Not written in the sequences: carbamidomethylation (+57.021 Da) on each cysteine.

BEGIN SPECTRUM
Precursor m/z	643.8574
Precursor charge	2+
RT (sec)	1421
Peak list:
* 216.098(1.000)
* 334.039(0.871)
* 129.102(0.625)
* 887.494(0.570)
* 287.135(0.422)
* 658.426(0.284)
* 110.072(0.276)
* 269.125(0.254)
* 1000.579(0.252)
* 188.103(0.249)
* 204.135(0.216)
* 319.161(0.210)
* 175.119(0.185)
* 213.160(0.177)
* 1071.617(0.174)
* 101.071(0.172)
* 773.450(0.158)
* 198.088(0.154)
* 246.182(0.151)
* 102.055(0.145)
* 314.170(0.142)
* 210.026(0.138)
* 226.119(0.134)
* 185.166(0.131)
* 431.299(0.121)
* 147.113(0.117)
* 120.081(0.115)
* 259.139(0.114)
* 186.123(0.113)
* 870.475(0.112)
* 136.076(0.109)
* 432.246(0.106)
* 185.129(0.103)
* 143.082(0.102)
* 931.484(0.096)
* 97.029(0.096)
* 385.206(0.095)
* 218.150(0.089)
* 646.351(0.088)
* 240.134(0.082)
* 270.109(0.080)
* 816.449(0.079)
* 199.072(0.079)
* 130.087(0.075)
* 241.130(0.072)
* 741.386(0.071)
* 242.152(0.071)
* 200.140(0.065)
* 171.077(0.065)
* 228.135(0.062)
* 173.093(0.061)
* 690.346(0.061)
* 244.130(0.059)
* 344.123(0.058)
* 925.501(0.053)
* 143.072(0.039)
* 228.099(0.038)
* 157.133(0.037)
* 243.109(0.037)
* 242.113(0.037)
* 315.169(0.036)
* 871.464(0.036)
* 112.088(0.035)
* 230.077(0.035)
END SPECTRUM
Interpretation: NTAINDGGIGKVK, confident
PTMs: none
Elemental formula: C54H95N17O19
Calculated mass: 1285.6990 Da
Mass error: +1.0 ppm
Intensity explained: 55%
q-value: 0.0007
Measured neutral mass: 1285.700 Da
Fragment assignments: 129.102 y1-H2O | 130.087 y1-NH3 | 147.113 y1 | 157.133 internal AI-CO | 173.093 internal TA | 185.129 internal AI | 186.123 internal GK | 188.103 a2 | 198.088 b2-H2O | 199.072 b2-NH3 | 200.140 internal IN-CO | 216.098 b2 | 228.135 internal IN | 230.077 internal ND | 246.182 y2 | 259.139 a3 | 269.125 b3-H2O | 270.109 b3-NH3 | 287.135 b3 | 344.123 internal NDGG | 431.299 y4 | 658.426 y7 | 773.450 y8 | 870.475 y9-NH3 | 887.494 y9 | 1000.579 y10 | 1071.617 y11

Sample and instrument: Cleaved with trypsin. The instrument in this experiment was Q Exactive HF; ions were fragmented by HCD.